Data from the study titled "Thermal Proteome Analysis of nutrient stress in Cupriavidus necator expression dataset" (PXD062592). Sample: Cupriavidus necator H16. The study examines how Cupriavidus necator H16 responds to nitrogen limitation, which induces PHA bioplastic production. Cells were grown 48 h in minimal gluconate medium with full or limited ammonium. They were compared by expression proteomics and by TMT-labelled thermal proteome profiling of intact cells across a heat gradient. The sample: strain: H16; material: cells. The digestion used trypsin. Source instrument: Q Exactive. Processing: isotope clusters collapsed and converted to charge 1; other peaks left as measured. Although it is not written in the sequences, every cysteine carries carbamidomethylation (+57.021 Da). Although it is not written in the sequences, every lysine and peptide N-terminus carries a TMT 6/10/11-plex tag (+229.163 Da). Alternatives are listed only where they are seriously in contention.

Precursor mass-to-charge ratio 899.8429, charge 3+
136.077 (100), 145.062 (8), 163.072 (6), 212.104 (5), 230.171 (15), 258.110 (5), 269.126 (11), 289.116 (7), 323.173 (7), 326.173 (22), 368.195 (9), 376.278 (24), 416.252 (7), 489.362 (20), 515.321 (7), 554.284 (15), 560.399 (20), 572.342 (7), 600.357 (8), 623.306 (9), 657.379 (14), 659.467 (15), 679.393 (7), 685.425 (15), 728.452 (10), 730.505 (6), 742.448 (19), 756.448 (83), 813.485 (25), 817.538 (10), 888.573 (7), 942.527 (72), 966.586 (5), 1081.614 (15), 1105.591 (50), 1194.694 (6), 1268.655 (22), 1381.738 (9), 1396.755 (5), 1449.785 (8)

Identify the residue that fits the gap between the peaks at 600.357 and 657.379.
Gap 57.022: glycine (G), residue mass 57.021.

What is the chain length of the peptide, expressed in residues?
It has 24 residues.

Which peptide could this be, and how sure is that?
* AIADGVPLDLDSAAAAEASAVALK, 0.99

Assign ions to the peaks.
tag ion 230.171
internal PLD 326.173
y1 376.278
y2 489.362
internal PLDLD 554.284
y3 560.399
b4 600.357
b5 657.379
y4 659.467
a6 728.452
y5 730.505
b6 756.448
y6 817.538
y7 888.573
b8 966.586
b9 1081.614
b10 1194.694
b12 1396.755
b13-H2O 1449.785

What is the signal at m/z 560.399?
Identity of m/z 560.399: y3 - the last 3 residues (ALK), charge 1+.

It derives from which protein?
DNA gyrase subunit B (gyrB, Q0KFR6), residues 635 to 658.